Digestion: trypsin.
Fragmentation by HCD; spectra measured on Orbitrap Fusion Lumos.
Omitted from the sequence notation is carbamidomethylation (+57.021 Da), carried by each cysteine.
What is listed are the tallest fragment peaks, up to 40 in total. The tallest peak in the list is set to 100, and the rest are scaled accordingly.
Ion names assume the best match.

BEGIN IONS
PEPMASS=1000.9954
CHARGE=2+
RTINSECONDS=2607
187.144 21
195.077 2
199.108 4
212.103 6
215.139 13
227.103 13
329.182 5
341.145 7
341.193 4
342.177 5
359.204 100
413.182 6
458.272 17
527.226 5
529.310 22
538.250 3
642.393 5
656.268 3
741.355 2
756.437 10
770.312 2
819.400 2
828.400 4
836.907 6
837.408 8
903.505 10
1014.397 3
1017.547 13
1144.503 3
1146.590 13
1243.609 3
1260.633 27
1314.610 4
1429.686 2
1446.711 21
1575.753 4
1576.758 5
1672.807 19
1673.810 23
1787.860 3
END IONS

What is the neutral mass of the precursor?
A neutral mass of 1999.976 Da follows from (m/z − 1.00728) × 2.

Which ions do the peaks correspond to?
359.204 y3 +PSR, 458.272 y4 +V, 529.310 y5 +A, 642.393 y6 +I, 756.437 y7 +N, 903.505 y8 +F, 1017.547 y9 +N, 1146.590 y10 +E, 1260.633 y11 +N, 1446.711 y12 +W, 1575.753 y13 +E, 1672.807 y14 +P, 836.907 y14^2, 215.139 b2 +TL, 329.182 b3 +N, 741.355 b6 +PEW, 341.193 y3-H2O, 342.177 y3-NH3, 1243.609 y11-NH3, 1429.686 y12-NH3, 828.400 y14-NH3^2, 538.250 b5-NH3, 187.144 a2, 199.108 internal-PE-CO, 212.103 internal-NP, 227.103 internal-PE, 341.145 internal-NPE, 413.182 internal-PEW, 527.226 internal-NPEW, 656.268 internal-PEWNE, 770.312 internal-PEWNEN, 837.408 y14^2 iso1, 1576.758 y13 iso1, 1673.810 y14 iso1

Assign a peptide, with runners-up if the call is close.
TLNPEWNENFNIAVPSR 0.99

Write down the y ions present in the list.
y3, y4, y5, y6, y7, y8, y9, y10, y11, y12, y13 and y14.

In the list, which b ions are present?
b2, b3 and b6.